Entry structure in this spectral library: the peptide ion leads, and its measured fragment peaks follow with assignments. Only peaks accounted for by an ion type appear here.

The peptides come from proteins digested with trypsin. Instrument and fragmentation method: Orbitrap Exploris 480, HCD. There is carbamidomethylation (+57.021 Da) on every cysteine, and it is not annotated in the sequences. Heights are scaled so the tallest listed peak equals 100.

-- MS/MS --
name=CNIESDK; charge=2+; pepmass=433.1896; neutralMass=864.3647
m/e & Relative & assignment \\
129.102 & 86 & y1-18 \\
130.086 & 39 & y1-17 \\
133.043 & 87 & a1 \\
147.113 & 76 & y1 \\
203.067 & 15 & SD internal \\
258.054 & 34 & b2-17 \\
262.140 & 35 & y2 \\
275.081 & 45 & b2 \\
349.172 & 100 & y3 \\
460.204 & 61 & y4-18 \\
478.211 & 67 & y4 \\
591.297 & 60 & y5 \\
688.314 & 42 & y6-17 \\
705.341 & 42 & y6 \\
Chance of being right: 99%